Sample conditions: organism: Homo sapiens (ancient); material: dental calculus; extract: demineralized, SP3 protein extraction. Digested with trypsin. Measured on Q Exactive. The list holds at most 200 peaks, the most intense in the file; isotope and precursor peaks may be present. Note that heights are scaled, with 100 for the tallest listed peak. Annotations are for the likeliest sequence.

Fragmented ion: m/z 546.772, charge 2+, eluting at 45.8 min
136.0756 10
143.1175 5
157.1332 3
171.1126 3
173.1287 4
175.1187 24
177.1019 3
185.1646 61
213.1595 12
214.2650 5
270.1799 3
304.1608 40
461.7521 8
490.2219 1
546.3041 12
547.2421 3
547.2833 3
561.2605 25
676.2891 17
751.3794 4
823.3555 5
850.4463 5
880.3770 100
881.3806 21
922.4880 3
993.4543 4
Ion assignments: int(IG-CO) = 143.1175, int(IG) = 171.1126, y1 = 175.1187, a2 = 185.1646, b2 = 213.1595, b3 = 270.1799, y2 = 304.1608, y4 = 490.2219, y5 = 561.2605, y6 = 676.2891, y7 = 823.3555, y8 = 880.3770, y8 13C = 881.3806, y9 = 993.4543
Peptide call: VIGFDAADQ[Deamidated]R (confidence 0.99)
Modified residues: deamidation on Q9
Elemental formula: C47H73N13O17
Calculated mass: 1091.5247 Da
Bonds covered: 8 of 9
Neutral mass: 1091.529 Da
Stretches of unproven order: A7-D8